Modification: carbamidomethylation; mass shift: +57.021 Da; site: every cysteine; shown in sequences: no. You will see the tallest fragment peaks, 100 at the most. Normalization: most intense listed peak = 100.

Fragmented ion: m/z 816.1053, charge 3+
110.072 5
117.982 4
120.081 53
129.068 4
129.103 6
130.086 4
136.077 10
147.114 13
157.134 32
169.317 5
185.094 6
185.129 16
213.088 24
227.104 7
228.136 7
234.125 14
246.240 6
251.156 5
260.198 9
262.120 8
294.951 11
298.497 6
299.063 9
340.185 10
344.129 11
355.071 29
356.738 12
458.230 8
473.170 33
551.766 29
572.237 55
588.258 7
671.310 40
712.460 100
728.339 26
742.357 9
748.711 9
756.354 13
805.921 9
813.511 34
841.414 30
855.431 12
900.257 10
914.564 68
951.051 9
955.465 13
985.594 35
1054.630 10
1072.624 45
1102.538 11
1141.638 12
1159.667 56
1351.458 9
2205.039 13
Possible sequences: {"ALPDMEVVGLNFSSATTPELLLK via the M+1 peak": "high, 90%"}
Monoisotopic mass: 2444.2873 Da; Intensity explained: 72%; Protein: Cytoplasmic dynein 1 heavy chain 1 (DYNC1H1, Q14204); Protein positions: 2611-2633; Measured neutral mass: 2445.294 Da (M+1 peak); Order not shown by the fragments: A1-L2, P3-V7, G9-F12, P18-L21
Assignments: {"imm(F)": 120.081, "y1-H2O": 129.103, "y1-NH3": 130.086, "y1": 147.114, "a2": 157.134, "internal-PD-CO": 185.094, "b2": 185.129, "internal-PD": 213.088, "internal-PE": 227.104, "internal-LN": 228.136, "internal-NF-CO": 234.125, "y2": 260.198, "internal-NF": 262.120, "internal-PEL": 340.185, "internal-PDM": 344.129, "y6++": 356.738, "internal-PDME": 473.170, "internal-PDMEV": 572.237, "internal-PDMEVV": 671.310, "y6": 712.460, "b7": 756.354, "y7": 813.511, "b8": 855.431, "y8": 914.564, "y9": 985.594, "y10-H2O": 1054.630, "y10": 1072.624, "y11-H2O": 1141.638, "y11": 1159.667}

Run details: organism=Homo sapiens. Proteolysis: trypsin. Fragmentation method: HCD.